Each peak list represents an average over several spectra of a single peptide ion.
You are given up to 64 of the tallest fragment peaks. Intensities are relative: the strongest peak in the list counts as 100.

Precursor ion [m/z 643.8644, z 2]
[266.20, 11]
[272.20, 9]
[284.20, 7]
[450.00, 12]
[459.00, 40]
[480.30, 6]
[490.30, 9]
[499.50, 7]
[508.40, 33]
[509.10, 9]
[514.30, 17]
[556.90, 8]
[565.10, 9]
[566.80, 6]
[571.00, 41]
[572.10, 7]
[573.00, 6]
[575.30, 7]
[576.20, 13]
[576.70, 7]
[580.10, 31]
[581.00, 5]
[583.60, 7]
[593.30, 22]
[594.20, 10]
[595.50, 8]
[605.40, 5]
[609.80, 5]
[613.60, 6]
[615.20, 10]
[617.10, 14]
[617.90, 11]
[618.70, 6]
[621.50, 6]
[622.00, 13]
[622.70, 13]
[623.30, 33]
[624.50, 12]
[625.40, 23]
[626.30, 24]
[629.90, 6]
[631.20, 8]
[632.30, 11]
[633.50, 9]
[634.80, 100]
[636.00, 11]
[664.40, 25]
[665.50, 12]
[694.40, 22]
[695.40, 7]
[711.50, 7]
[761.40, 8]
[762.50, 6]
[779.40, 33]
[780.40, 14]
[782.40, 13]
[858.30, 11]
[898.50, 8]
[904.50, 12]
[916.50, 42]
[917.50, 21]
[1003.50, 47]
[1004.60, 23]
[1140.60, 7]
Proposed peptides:
1. TGLVHDAPIVHK, firm, 99%
PTMs: none | Chemical formula: C58H95N17O16 | Source protein: Alpha-aminoadipic semialdehyde dehydrogenase (Aldh7a1, Q64057) | Residues: 415-426 | Stretches of unproven order: T1-G2, P8-I9
Annotation:
[266.20, 11] (y2-18)
[272.20, 9] (b3)
[284.20, 7] (y2)
[450.00, 12] (unassigned)
[459.00, 40] (y8^2)
[480.30, 6] (a5)
[490.30, 9] (b5-18)
[499.50, 7] (unassigned)
[508.40, 33] (y9^2 or b5)
[509.10, 9] (unassigned)
[514.30, 17] (unassigned)
[556.90, 8] (unassigned)
[565.10, 9] (y10^2)
[566.80, 6] (unassigned)
[571.00, 41] (b11^2)
[572.10, 7] (unassigned)
[573.00, 6] (unassigned)
[575.30, 7] (y5-18)
[576.20, 13] (unassigned)
[576.70, 7] (unassigned)
[580.10, 31] (unassigned)
[581.00, 5] (unassigned)
[583.60, 7] (unassigned)
[593.30, 22] (y5 or y11^2)
[594.20, 10] (unassigned)
[595.50, 8] (unassigned)
[605.40, 5] (b6-18)
[609.80, 5] (unassigned)
[613.60, 6] (unassigned)
[615.20, 10] (unassigned)
[617.10, 14] (unassigned)
[617.90, 11] (unassigned)
[618.70, 6] (unassigned)
[621.50, 6] (unassigned)
[622.00, 13] (unassigned)
[622.70, 13] (unassigned)
[623.30, 33] (b6)
[624.50, 12] (unassigned)
[625.40, 23] (unassigned)
[626.30, 24] (unassigned)
[629.90, 6] (unassigned)
[631.20, 8] (unassigned)
[632.30, 11] (unassigned)
[633.50, 9] (unassigned)
[634.80, 100] (parent-18^2)
[636.00, 11] (unassigned)
[664.40, 25] (y6)
[665.50, 12] (y6+i)
[694.40, 22] (b7)
[695.40, 7] (b7+i)
[711.50, 7] (unassigned)
[761.40, 8] (y7-18)
[762.50, 6] (unassigned)
[779.40, 33] (y7)
[780.40, 14] (y7+i)
[782.40, 13] (unassigned)
[858.30, 11] (unassigned)
[898.50, 8] (y8-18)
[904.50, 12] (b9)
[916.50, 42] (y8)
[917.50, 21] (y8+i)
[1003.50, 47] (b10)
[1004.60, 23] (b10+i)
[1140.60, 7] (b11)

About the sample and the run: The sample material stems from Rattus norvegicus. Fragmentation | CID. Expect fragment mass errors of up to 0.5 m/z.